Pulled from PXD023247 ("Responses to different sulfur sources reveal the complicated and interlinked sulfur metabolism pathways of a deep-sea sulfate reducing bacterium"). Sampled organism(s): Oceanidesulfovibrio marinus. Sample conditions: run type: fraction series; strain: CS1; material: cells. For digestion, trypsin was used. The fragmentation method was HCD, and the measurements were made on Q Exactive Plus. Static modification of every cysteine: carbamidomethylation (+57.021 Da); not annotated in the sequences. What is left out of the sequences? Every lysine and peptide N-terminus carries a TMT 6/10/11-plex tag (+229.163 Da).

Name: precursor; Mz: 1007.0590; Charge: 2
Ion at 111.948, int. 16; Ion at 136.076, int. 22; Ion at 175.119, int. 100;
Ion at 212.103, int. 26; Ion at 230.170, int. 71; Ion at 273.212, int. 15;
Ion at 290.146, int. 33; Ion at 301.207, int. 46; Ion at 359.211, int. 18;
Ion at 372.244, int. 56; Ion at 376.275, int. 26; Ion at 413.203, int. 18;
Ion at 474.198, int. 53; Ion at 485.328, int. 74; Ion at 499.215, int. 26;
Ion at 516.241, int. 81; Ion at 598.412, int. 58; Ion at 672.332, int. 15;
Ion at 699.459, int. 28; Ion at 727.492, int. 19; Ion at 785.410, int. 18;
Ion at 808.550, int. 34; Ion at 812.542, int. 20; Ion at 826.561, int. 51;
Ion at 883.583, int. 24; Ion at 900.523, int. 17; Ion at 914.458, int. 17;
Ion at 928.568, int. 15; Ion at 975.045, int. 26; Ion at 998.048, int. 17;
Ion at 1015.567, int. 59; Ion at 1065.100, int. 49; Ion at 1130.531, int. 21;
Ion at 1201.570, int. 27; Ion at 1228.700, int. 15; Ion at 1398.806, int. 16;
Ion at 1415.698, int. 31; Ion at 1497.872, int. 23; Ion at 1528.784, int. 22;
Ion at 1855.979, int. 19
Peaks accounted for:
175.119  y1 +R
290.146  y2 +D
516.241  y4 +PE
672.332  y6 +GV
785.410  y7 +L
914.458  y8 +E
1130.531  y10 +SE
1201.570  y11 +A
1415.698  y13 +TL
1528.784  y14 +L
301.207  b1 +A
372.244  b2 +A
485.328  b3 +L
598.412  b4 +L
699.459  b5 +T
812.542  b6 +L
883.583  b7 +A
1228.700  b10 +SEE
1398.806  b12 +LG
1497.872  b13 +V
499.215  y4-NH3
273.212  a1
998.048  parent-H2O 2+
230.170  cleaved tag
Best candidate: AALLTLASEELGVPEDR [99%]
Mass error: +2.1 ppm
Matched intensity: 65%
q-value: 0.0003